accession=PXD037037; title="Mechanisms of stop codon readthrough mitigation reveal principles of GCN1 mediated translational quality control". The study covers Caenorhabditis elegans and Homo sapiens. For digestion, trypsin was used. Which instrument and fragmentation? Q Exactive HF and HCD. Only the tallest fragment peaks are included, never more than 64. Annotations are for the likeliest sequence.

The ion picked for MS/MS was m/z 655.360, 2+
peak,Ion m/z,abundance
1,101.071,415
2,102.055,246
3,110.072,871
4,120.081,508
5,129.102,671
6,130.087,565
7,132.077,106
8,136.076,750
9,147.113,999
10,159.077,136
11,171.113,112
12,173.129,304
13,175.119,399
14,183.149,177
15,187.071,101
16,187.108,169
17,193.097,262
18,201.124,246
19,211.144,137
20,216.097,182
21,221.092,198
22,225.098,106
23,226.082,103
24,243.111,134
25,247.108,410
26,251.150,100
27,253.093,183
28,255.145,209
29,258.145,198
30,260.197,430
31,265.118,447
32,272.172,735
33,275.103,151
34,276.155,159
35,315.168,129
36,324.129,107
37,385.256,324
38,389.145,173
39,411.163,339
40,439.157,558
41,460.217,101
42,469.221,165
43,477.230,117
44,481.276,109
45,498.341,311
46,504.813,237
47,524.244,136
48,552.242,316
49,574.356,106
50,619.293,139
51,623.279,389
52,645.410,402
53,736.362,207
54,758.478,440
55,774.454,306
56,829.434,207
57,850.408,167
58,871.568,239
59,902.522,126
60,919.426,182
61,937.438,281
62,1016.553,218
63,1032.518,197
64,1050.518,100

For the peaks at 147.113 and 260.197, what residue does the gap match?
Difference 113.084, in line with leucine or isoleucine (L/I) (residue mass 113.084).

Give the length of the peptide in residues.
Number of residues: 12.

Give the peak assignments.
y1 +K at 147.113, y2 +I at 260.197, y5 +NSL at 574.356, y7 +AI at 758.478, y8 +L at 871.568, y9^2 +H at 504.813, b2 +DA at 187.071, b4 +DH at 439.157, b5 +L at 552.242, b6 +A at 623.279, b7 +I at 736.362, b8 +N at 850.408, b9 +S at 937.438, b9^2 at 469.221, b10 +L at 1050.518, y1-H2O at 129.102, y1-NH3 at 130.087, b9-H2O at 919.426, b9-H2O^2 at 460.217, b10-H2O at 1032.518, a2 at 159.077, a4 at 411.163, a5 at 524.244, internal-INS at 315.168, internal-ADH at 324.129, imm(H) at 110.072

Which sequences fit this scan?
{"DADHLAINSLIK": "confident, 99%"}
Another precursor seems to contribute: EYNQEFLLPR [z=2] - y1 at 175.119, y2 at 272.172, y3 at 385.256, y4 at 498.341, y5 at 645.410, y6 at 774.454, y8 at 1016.553